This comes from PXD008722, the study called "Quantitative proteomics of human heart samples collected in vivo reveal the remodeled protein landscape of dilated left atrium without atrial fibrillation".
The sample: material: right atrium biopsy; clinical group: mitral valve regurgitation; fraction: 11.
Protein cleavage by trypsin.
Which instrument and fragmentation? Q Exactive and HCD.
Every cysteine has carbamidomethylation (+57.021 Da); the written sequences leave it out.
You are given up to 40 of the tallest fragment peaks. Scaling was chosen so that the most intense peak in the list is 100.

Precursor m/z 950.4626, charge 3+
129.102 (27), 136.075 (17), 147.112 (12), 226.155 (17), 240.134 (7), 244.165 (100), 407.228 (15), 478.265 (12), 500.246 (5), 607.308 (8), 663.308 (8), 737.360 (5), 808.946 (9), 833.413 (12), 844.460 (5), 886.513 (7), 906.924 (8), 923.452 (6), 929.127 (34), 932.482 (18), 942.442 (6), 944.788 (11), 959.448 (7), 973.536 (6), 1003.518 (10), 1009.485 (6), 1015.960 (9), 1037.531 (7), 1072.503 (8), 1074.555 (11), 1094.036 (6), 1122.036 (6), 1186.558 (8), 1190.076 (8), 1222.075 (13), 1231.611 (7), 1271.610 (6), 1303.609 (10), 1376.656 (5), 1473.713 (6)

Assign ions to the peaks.
y(1) = 147.112, y(2) = 244.165, y(3) = 407.228, y(4) = 478.265, y(5) = 607.308, y(9) = 1037.531, y(11) = 1231.611, y(14) = 1473.713, y(14)++ = 737.360, y(19)++ = 959.448, y(22)++ = 1094.036, b(5) = 500.246, b(6) = 663.308, b(8) = 833.413, b(9) = 932.482, b(10) = 1003.518, b(11) = 1074.555, b(14) = 1376.656, b(19)++ = 906.924, b(20)++ = 942.442, b(21)++ = 1015.960, b(22)++ = 1072.503, b(23)++ = 1122.036, b(24)++ = 1186.558, b(25)++ = 1222.075, b(26)++ = 1303.609, y(1)-H2O = 129.102, y(2)-H2O = 226.155, y(9)-CH4SO = 973.536, b(2)-H2O = 240.134, precursor-CH4SO+++ = 929.127, precursor-NH3+++ = 944.788, Y immonium = 136.075

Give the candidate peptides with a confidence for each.
* KEGGQYGLVAACAAGGQGHAM(+15.99)IVEAYPK	very high